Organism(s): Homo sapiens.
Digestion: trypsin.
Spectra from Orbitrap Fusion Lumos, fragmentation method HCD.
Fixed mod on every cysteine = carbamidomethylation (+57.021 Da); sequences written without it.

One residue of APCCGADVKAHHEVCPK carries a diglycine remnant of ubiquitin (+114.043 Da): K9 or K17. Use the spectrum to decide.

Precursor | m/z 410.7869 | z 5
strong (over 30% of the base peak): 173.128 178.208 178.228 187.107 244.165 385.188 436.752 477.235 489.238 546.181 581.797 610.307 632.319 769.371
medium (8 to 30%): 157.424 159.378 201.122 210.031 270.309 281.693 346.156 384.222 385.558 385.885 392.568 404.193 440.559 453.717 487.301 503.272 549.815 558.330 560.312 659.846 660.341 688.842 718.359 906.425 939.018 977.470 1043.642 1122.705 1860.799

For y2 at 244.165, y8²⁺ at 489.238 and y5 at 632.319, K9 gives a match and placement on K17 gives none. The site is K9: APCCGADVK(gg)AHHEVCPK.

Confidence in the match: 0.99
Matched peaks: 244.165 is y2 +PK, 404.193 is y3 +C, 503.272 is y4 +V, 632.319 is y5 +E, 769.371 is y6 +H, 385.188 is y6²⁺, 906.425 is y7 +H, 453.717 is y7²⁺, 977.470 is y8 +A, 489.238 is y8²⁺, 610.307 is y9²⁺ +K(gg), 659.846 is y10²⁺ +V, 546.181 is b5, 660.341 is y10²⁺ 13C